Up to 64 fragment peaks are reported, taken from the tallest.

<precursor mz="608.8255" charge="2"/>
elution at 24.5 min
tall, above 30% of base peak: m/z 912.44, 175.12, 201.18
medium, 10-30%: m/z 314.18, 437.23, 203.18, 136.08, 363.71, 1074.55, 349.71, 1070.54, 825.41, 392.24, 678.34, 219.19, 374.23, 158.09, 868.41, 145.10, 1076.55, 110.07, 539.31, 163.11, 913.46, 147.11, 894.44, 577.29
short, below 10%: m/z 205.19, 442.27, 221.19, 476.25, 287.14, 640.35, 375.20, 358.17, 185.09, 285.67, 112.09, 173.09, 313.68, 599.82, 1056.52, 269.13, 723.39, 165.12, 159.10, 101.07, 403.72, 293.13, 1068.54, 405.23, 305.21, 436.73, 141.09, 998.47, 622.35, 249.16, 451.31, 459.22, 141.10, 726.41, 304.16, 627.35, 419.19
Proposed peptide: (itraq8)-SFTTTAER
How sure: very strong, 99%
Other contenders: none
Mods: an iTRAQ 8-plex tag on the N-terminus
Monoisotopic mass: 1215.6402 Da
Intensity explained: 29%
Cleavages seen: 7 of 7
Residues whose order the peaks leave open: none
Interpreted peaks: 112.09 (imm R-NH3), 158.09 (y1-NH3), 175.12 (y1), 287.14 (y2-NH3), 304.16 (y2), 305.21 (whole tag), 358.17 (y3-NH3), 375.20 (y3), 392.24 (b1), 459.22 (y4-NH3), 476.25 (y4), 539.31 (b2), 577.29 (y5), 599.82 (precursor-H2O²⁺), 622.35 (b3-H2O), 640.35 (b3), 678.34 (y6), 723.39 (b4-H2O), 825.41 (y7)

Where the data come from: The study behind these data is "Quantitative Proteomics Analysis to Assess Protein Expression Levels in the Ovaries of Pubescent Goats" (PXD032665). Sample origin: Capra hircus. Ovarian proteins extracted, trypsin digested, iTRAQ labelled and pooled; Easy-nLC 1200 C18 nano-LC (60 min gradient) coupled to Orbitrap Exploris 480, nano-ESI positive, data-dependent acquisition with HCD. The proteins had been digested by trypsin.